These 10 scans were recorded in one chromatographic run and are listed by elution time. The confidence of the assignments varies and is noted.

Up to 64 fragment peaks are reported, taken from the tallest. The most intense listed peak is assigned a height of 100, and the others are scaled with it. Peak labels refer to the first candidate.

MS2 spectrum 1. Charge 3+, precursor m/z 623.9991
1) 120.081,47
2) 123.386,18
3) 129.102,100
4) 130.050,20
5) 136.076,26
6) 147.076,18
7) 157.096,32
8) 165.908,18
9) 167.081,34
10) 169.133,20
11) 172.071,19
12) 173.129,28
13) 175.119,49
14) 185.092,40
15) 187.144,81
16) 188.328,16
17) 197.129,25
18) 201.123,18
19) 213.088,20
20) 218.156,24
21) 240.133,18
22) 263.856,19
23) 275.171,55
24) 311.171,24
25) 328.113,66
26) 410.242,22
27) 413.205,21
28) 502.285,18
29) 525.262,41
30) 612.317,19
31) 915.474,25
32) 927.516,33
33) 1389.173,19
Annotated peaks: none
Possible peptides: unknown
Precursor neutral mass: 1868.975 Da

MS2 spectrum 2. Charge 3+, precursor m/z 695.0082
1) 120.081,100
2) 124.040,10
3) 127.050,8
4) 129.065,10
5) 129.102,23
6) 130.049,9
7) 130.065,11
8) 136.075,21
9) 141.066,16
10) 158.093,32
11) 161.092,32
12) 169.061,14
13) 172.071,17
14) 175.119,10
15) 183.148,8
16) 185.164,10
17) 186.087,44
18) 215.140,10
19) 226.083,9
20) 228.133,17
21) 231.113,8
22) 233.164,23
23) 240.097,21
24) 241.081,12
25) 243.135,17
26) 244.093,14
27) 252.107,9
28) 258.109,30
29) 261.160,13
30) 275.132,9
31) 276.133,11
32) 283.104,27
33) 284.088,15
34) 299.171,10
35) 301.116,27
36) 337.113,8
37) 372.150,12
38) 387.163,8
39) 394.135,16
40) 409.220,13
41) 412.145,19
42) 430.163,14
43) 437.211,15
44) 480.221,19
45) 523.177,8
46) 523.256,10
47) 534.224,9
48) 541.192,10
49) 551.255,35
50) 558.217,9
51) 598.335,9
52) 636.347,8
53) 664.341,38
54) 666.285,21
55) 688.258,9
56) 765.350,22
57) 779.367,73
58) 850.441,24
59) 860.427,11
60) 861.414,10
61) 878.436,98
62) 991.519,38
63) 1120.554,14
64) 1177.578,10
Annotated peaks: none
Possible peptides: unknown
Precursor neutral mass: 2082.003 Da

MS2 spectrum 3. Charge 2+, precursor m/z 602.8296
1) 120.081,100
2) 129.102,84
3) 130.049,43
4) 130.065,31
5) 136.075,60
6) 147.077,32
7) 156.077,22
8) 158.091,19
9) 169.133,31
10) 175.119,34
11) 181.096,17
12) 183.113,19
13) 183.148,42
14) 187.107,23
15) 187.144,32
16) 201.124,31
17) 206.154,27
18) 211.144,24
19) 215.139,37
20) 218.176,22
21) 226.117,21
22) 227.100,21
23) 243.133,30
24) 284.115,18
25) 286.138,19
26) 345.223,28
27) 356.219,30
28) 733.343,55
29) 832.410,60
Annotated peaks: none
Possible peptides: unidentified
Precursor neutral mass: 1203.645 Da

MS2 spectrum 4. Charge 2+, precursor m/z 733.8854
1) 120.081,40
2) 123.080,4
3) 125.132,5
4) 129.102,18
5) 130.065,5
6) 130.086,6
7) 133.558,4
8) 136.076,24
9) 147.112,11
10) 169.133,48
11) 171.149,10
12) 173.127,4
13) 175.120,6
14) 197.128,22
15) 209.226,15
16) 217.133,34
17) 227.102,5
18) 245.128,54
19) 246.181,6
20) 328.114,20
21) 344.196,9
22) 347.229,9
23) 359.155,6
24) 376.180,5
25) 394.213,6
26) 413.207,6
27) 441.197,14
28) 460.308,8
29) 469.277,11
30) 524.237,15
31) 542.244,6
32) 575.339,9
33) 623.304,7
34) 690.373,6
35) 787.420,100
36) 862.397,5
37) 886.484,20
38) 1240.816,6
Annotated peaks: none
Possible peptides: unidentified
Precursor neutral mass: 1465.756 Da

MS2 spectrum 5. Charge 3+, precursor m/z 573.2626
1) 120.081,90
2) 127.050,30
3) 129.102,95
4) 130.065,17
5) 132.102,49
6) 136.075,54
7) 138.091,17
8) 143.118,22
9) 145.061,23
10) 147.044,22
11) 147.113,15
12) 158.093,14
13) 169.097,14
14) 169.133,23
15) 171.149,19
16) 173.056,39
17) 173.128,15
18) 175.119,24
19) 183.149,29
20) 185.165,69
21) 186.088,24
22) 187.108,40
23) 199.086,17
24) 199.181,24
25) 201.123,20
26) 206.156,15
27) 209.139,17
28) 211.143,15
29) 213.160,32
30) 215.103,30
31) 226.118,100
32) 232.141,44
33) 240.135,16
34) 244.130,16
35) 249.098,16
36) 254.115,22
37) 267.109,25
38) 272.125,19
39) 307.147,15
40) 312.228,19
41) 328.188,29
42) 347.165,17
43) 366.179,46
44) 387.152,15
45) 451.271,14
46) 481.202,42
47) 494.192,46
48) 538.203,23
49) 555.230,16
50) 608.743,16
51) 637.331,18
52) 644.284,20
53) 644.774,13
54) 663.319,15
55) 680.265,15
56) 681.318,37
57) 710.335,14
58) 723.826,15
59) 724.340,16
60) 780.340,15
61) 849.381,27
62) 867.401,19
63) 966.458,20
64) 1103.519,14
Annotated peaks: none
Possible peptides: none found
Precursor neutral mass: 1716.766 Da

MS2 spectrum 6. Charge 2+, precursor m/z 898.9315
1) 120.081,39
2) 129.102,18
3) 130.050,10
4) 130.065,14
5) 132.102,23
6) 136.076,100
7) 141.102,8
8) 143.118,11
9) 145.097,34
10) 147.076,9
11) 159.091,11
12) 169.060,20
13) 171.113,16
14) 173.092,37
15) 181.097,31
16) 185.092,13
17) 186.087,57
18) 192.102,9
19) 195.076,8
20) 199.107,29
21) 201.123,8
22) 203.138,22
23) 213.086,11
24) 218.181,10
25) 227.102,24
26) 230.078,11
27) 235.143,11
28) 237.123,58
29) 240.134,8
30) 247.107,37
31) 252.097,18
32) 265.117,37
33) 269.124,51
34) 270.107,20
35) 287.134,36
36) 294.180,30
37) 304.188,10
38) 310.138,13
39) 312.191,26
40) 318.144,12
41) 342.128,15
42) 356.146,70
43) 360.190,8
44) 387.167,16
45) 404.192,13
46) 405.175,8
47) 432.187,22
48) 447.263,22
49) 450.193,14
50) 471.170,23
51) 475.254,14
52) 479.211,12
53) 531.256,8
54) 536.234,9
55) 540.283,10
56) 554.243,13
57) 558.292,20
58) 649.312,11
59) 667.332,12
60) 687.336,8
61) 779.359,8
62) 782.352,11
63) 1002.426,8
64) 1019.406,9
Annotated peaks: none
Possible peptides: no peptide assigned
Precursor neutral mass: 1795.848 Da

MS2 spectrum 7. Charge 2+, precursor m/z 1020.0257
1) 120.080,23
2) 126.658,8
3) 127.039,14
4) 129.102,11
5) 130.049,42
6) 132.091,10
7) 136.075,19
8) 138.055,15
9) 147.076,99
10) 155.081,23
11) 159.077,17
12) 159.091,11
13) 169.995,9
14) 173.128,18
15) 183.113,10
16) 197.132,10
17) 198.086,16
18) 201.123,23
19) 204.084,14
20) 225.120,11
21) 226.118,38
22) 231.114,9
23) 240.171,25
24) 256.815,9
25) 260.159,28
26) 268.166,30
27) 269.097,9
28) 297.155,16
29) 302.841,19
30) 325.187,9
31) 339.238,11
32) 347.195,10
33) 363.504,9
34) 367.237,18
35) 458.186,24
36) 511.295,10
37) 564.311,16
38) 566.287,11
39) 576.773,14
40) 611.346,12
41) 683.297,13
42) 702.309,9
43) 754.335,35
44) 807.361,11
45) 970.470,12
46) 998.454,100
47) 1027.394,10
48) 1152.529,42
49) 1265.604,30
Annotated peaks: none
Possible peptides: no peptide assigned
Precursor neutral mass: 2038.037 Da

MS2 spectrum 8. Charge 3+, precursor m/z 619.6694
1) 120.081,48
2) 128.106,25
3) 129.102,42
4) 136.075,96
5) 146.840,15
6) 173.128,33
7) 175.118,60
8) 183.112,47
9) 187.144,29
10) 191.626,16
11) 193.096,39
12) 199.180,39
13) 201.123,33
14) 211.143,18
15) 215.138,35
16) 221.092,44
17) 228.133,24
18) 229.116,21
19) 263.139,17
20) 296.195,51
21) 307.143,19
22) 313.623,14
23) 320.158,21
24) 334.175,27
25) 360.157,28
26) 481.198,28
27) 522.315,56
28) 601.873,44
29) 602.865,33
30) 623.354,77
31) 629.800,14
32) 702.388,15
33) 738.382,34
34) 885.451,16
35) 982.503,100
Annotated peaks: {"y1 +R": 175.118, "y4 +PLH": 522.315, "y5 +T": 623.354, "y6 +D": 738.382, "y7 +F": 885.451, "y8 +P": 982.503, "b2 +VT": 201.123, "b2-H2O": 183.112, "b3-H2O": 296.195, "a2": 173.128, "int(TL-CO)": 187.144, "int(GY-CO)": 193.096, "int(PL)": 211.143, "int(TL)": 215.138, "int(GY)": 221.092, "int(VE)": 229.116, "int(YV)": 263.139, "int(GYV)": 320.158, "int(IGY)": 334.175, "imm F": 120.081, "imm Y": 136.075}
Possible peptides: {"VTLIGYVEPFDTPLHR": "90%"}
Mods: none
Theoretical neutral mass: 1855.9832 Da
Intensity explained: 72%
Precursor neutral mass: 1855.986 Da

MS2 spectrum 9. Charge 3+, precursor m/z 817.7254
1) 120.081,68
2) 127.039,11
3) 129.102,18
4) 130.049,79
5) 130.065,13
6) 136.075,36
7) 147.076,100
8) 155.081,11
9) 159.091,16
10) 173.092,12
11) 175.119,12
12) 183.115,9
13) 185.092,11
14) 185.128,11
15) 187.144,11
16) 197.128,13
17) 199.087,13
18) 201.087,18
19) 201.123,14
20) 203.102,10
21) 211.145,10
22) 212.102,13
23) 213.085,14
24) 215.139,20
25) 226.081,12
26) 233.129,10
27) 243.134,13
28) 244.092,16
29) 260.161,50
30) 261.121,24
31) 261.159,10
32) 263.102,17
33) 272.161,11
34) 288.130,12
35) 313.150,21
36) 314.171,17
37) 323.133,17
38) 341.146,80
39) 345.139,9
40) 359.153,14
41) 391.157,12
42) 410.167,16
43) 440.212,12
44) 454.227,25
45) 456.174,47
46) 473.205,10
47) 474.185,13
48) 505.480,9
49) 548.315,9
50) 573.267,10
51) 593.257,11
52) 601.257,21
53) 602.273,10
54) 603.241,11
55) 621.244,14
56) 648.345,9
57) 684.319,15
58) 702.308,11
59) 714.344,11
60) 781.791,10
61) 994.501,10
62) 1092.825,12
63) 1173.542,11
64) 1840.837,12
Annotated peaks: none
Possible peptides: not identified
Precursor neutral mass: 2450.154 Da

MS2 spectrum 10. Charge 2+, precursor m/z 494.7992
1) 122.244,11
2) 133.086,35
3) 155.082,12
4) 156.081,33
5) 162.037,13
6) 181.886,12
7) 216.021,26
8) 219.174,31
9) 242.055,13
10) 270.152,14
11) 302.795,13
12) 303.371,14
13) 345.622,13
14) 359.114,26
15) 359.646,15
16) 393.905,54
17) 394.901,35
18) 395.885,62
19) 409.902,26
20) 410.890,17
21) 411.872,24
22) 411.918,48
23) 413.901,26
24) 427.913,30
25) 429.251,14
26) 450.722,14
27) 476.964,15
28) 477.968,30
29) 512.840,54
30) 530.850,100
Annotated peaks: none
Possible peptides: no peptide assigned
Precursor neutral mass: 987.584 Da

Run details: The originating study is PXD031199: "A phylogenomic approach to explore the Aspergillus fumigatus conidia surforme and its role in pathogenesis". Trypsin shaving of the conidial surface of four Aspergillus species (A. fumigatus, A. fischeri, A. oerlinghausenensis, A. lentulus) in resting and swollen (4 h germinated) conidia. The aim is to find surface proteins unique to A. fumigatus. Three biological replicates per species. Conditions of this sample: material: conidial surface peptides (trypsin shaving); medium: potato dextrose agar. Peptides were generated by digestion with trypsin. Instrument = Q Exactive HF.